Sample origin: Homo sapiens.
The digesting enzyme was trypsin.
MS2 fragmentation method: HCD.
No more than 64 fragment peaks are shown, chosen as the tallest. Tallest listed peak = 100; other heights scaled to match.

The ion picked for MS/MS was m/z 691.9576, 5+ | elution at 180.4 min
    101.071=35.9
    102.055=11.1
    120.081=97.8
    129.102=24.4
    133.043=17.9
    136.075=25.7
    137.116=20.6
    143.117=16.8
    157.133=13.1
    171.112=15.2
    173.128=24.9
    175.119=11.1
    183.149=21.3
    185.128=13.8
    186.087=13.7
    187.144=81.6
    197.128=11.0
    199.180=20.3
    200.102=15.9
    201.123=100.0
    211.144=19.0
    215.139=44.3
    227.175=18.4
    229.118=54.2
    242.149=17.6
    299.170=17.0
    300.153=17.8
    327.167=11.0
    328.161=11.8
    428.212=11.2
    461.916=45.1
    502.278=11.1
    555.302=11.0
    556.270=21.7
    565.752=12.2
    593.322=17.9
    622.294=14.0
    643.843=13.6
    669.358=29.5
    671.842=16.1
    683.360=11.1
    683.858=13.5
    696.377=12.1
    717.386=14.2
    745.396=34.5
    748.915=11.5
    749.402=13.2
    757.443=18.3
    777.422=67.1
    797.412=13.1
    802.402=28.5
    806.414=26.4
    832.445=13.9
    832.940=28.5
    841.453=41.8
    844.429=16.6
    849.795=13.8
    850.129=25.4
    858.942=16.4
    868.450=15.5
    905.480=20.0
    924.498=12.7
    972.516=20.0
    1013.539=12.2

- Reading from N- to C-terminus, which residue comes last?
  Arginine, R.

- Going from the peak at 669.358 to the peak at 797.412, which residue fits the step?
  A difference of 128.054 is observed; it matches glutamine (Q), residue mass 128.059.

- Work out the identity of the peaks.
  y1 +R at 175.119, y4 +QQA at 502.278, y7 +DQV at 844.429, y8 +K at 972.516, y10^2+ +NV at 593.322, y11^2+ +T at 643.843, y12^3+ +P at 461.916, y13^2+ +L at 748.915, y14^2+ +G at 777.422, y15^2+ +Q at 841.453, y19^2+ at 1013.539, b2 +DI at 229.118, b3 +A at 300.153, b4 +Q at 428.212, b5 +Q at 556.270, b6 +L at 669.358, b7 +Q at 797.412, b8 +A at 868.450, y12-18^2+ at 683.360, y12-17^2+ at 683.858, y15-18^2+ at 832.445, y15-17^2+ at 832.940, a2 at 201.123, internal IQG at 299.170, internal AQQ at 328.161, immonium Q at 101.071, immonium C(cam) at 133.043

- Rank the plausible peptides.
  {"DIAQQLQATC[Carbamidomethyl]TSLGSSIQGLPTNVKDQVQQAR": "99%"}

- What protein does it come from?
  Perilipin-3 (PLIN3, O60664), residues 332 to 363.

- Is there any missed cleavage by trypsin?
  Missed sites: 1, after K25.

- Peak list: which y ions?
  y1, y4, y7, y8, y10, y11, y12, y13, y14, y15 and y19.

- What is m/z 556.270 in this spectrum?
  Identity of m/z 556.270: b5 - the first 5 residues (DIAQQ), charge 1+.